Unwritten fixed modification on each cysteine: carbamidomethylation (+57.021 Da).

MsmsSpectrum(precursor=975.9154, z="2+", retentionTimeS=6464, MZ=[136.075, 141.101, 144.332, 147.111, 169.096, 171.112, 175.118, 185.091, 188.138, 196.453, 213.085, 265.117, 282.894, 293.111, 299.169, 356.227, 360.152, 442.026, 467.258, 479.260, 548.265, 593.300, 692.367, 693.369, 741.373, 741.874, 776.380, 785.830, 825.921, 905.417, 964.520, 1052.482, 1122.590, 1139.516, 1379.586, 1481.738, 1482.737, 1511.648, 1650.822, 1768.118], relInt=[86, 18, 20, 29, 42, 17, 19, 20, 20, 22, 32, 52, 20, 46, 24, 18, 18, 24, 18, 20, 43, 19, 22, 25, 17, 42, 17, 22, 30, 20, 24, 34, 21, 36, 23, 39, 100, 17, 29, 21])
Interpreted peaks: y1 (147.11), y5 (548.27), y7 (776.38), y8 (905.42), y9 (1052.48), y10 (1139.52), y13 (1511.65), b2 (293.11), y12-17 (1379.59), a2 (265.12), immonium Y (136.08)
Match: YEFDQESFEDISDQAK (confident, 99%)
Modified residues: none | Error: -0.2 ppm | Intensity explained: 35% | Bonds covered: 8 of 15 | Organism: Sparus aurata | Neutral mass: 1949.816 Da | Residues the ladder does not order: Y1-E2, D4-E6, D10-I11, S12-A15

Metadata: This one is from Sparus aurata. Recorded for this sample: material: skin mucus; treatment: hypoxia. The peptides come from proteins digested with trypsin. Tandem mass spectra were obtained on Q Exactive.